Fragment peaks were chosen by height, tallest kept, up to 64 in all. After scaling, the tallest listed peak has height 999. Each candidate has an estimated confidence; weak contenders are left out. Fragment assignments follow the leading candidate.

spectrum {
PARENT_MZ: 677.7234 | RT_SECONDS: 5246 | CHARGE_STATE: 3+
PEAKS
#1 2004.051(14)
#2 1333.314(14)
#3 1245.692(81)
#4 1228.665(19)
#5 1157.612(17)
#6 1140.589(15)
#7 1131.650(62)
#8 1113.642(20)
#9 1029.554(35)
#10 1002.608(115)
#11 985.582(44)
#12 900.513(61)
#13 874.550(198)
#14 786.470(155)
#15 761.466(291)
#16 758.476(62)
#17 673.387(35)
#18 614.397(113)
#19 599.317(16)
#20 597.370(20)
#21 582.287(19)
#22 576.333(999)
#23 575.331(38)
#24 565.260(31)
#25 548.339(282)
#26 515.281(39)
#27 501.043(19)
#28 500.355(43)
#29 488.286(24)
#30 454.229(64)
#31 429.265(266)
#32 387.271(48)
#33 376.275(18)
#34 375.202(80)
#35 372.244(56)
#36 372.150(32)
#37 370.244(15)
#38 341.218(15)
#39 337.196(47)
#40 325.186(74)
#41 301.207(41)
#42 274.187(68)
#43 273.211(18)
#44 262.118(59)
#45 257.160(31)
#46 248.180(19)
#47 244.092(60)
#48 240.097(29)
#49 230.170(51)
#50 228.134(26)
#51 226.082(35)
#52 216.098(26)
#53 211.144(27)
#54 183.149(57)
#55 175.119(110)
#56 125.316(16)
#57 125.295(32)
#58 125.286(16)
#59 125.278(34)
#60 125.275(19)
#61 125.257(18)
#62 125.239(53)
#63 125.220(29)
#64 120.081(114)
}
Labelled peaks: y1 +R at 175.119; y2 +V at 274.187; y3 +I at 387.271; y4 +L at 500.355; y5 +N at 614.397; y6 +F at 761.466; y7 +L at 874.550; y8 +Q at 1002.608; y9 +E at 1131.650; y10 +N at 1245.692; b1 +[+229.1629]-A at 301.207; b2 +A at 372.244; b3 +G at 429.265; b4 +F at 576.333; b5 +P at 673.387; b6 +L at 786.470; b7 +N at 900.513; b8 +E at 1029.554; b9 +Q at 1157.612; y2-17 at 257.160; y3-17 at 370.244; y5-17 at 597.370; y8-17 at 985.582; y9-18 at 1113.642; y10-17 at 1228.665; b9-17 at 1140.589; a1 at 273.211; a4 at 548.339; a6 at 758.476; int. PL-28 at 183.149; int. PL at 211.144; int. NE-28 at 216.098; int. NE-18 at 226.082; int. LN at 228.134; int. NE at 244.092; int. FN at 262.118; int. PLN at 325.186; int. NLI at 341.218; int. NEQ at 372.150; int. LFN at 375.202; int. PLNE at 454.229; int. LFNL at 488.286; int. PLNEQ at 582.287; imm. F at 120.081; intact tag at 230.170
Rank 1: [+229.1629]-AAGFPLNEQLFNLIVR - 99%
Modified residues: a TMT 6/10/11-plex tag on the N-terminus
Elemental formula: C92[13C]4H152N23[15N]O24
Intensity explained: 89%
Bond coverage: 15 of 15
Precursor neutral mass: 2030.148 Da
Stretches of unproven order: none

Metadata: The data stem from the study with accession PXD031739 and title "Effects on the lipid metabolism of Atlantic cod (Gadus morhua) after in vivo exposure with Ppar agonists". The origin of the sample is Gadus morhua. Liver lysed in urea, trypsin digested, TMT 10-plex labelled, high-pH reversed-phase fractionated into 8 fractions, 2-hour nano-LC gradient, Q Exactive HF. Recorded for this sample: material: liver. Digestion enzyme: trypsin. Fragmentation = HCD.